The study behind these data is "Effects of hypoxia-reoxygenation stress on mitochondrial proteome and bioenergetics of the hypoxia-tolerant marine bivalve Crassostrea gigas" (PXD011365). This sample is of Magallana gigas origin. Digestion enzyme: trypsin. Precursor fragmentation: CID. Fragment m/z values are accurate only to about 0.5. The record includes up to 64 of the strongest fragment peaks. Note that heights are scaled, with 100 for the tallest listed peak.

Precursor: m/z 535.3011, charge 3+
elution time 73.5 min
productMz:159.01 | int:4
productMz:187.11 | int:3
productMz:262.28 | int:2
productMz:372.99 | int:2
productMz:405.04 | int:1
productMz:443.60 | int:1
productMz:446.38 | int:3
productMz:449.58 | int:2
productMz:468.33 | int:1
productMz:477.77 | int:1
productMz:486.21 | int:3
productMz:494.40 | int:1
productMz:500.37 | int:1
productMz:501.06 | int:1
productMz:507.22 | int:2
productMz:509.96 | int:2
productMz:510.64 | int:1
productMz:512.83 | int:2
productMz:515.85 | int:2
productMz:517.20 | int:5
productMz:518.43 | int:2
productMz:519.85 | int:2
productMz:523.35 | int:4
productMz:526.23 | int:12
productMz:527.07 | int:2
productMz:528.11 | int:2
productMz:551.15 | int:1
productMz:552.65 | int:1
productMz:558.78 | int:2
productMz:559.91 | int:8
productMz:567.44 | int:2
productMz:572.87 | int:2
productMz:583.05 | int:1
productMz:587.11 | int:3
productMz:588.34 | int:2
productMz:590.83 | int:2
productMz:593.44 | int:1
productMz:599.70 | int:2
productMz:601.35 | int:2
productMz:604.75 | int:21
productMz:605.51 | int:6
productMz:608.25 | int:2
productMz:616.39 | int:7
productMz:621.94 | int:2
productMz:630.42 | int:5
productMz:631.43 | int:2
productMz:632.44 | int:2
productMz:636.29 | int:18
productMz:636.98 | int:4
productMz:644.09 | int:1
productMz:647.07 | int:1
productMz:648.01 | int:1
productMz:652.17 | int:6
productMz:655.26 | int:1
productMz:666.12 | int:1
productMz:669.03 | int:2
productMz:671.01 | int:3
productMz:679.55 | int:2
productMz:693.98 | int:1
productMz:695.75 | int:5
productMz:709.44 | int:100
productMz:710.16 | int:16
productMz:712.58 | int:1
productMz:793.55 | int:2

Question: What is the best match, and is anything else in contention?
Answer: SVDALVQFVKDQVR (0.99)

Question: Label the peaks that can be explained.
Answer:
709.44 y12++
559.91 y9++
616.39 y10++
652.17 y11++
517.20 y4+
159.01 a2+
187.11 b2+
446.38 y7++
486.21 b5+

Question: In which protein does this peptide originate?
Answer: Thioredoxin domain-containing protein (A0A8W8KVI2), residues 128 to 141; number of other genes with the same peptide: 1.